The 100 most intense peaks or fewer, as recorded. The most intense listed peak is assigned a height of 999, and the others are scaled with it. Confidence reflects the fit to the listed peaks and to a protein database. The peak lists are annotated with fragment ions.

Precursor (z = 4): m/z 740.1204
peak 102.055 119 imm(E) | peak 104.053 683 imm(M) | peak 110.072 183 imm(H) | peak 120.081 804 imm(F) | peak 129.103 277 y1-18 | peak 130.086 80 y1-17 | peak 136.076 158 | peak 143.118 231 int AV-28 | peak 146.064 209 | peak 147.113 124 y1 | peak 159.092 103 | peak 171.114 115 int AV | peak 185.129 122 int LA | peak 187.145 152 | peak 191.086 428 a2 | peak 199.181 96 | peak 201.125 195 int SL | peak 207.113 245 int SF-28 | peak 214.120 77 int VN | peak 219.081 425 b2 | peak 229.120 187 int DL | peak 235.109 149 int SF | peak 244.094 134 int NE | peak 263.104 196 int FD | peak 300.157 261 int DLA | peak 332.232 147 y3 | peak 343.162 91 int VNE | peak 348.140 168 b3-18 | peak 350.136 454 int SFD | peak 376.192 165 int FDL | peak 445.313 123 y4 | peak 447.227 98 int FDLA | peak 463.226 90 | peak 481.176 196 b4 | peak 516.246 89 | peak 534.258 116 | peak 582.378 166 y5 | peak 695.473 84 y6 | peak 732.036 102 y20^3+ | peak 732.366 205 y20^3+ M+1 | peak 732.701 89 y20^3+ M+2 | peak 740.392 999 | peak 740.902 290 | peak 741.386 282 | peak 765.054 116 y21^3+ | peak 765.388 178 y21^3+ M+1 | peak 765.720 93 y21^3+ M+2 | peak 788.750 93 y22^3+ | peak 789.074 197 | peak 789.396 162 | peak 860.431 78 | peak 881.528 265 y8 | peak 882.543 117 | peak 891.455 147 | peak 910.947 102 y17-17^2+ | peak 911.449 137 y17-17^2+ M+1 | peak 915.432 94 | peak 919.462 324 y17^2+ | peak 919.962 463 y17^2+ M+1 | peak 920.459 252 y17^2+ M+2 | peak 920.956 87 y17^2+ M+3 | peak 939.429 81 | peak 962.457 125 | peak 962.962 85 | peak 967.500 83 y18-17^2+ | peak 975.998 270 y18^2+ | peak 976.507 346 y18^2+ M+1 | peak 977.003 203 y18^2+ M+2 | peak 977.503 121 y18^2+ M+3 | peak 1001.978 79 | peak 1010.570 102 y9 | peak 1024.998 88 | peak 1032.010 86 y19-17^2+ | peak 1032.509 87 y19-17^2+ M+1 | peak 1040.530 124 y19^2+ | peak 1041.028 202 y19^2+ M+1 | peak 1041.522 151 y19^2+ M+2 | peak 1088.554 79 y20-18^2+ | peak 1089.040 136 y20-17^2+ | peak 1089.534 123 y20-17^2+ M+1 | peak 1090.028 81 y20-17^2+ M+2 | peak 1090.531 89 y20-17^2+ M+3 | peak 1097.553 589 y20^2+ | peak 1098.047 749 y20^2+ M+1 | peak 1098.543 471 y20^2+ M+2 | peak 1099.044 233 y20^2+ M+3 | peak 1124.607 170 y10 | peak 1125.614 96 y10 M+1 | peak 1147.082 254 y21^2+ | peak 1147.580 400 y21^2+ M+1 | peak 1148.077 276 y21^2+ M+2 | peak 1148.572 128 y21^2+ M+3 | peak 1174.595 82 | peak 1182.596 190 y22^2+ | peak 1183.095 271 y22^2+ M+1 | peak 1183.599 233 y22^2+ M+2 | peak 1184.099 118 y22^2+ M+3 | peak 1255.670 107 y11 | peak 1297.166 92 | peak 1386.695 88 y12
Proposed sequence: MSFDLAVNELGGHSLMMNEGEIHLGKK, 99%
Modifications: none
Molecular formula: C127H205N35O40S3
Mass error: +9.4 ppm
Cleavages seen: 18 of 26
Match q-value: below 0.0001
Protein: Ornithine carbamoyltransferase (argF, Q6LZS1)
Location: 52-78
Protein's organism: Methanococcus maripaludis
Observed mass: 2956.452 Da

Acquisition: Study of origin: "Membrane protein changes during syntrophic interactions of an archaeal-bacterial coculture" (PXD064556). Species listed for the study: Nitratidesulfovibrio vulgaris str. Hildenborough and Methanococcus maripaludis S2. Recorded for this sample: material: whole cells; medium: CCMA medium, anaerobic, 37 °C; time: stationary phase. Protein digestion was performed with trypsin. The fragmentation method was HCD, and the measurements were made on Orbitrap Exploris 480.